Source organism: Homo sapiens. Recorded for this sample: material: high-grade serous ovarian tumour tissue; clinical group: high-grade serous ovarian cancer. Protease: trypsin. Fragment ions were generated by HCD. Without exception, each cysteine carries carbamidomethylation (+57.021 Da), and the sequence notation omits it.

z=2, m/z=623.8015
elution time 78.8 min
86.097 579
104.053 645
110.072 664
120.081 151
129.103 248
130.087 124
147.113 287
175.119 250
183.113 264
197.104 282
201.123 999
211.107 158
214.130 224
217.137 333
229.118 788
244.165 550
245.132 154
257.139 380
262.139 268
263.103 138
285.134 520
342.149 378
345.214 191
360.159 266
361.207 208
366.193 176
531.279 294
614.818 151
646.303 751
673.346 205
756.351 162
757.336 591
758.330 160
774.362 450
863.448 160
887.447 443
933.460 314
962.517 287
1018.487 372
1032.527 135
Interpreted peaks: 147.113 y1+ +K | 244.165 y2+ +P | 345.214 y3+ +T | 531.279 y5+ +GE | 646.303 y6+ +N(deam) | 774.362 y7+ +Q | 887.447 y8+ +L | 1018.487 y9+ +M | 229.118 b2+ +EV | 360.159 b3+ +M | 129.103 y1-H2O+ | 130.087 y1-NH3+ | 257.139 y5-H2O++ | 756.351 y7-H2O+ | 757.336 y7-NH3+ | 211.107 b2-H2O+ | 342.149 b3-H2O+ | 201.123 a2+ | 217.137 int ML-CO | 245.132 int ML | 86.097 immonium L/I | 104.053 immonium M
Plausible peptides: {"EVMLQN(deam)GETPK": 0.99}
Monoisotopic mass: 1245.5911 Da
Matched intensity: 67%
Protein match: Chromodomain-helicase-DNA-binding protein 4 (CHD4, Q14839)
Residues: 1671-1681